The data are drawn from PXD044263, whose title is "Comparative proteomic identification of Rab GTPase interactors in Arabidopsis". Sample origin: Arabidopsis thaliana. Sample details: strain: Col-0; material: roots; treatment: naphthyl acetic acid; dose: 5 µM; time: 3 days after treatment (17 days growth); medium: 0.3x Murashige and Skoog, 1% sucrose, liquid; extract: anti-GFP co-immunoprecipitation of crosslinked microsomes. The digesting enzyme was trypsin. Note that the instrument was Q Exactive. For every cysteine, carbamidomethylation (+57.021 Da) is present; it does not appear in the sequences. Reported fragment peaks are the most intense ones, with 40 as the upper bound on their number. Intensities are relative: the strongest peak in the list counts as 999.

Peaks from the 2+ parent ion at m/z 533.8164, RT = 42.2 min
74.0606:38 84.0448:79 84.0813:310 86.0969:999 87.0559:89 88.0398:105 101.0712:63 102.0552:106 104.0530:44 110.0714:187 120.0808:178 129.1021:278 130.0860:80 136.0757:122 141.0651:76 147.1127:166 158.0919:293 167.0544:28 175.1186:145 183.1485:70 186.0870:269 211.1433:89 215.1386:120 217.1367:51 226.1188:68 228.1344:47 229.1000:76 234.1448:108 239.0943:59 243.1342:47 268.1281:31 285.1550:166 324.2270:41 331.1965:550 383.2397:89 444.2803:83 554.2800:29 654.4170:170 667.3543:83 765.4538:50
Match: NAVQPILPSK
Conf.: 99%
Precursor error: +0.0 ppm | Backbone bonds with an ion: 7 of 9 | Stretches of unproven order: N1-A2, P5-I6
Identified fragments: [(84.0448, "immonium Q-NH3"), (84.0813, "immonium K-NH3"), (86.0969, "immonium L/I"), (87.0559, "a1"), (101.0712, "immonium Q"), (129.1021, "y1-H2O"), (130.0860, "y1-NH3"), (147.1127, "y1"), (158.0919, "a2"), (183.1485, "int. PI-CO"), (186.0870, "b2"), (211.1433, "int. PI"), (226.1188, "int. QP"), (228.1344, "int. VQ"), (234.1448, "y2"), (268.1281, "b3-NH3"), (285.1550, "b3"), (324.2270, "int. PIL"), (331.1965, "y3"), (444.2803, "y4"), (654.4170, "y6"), (765.4538, "y7-NH3")]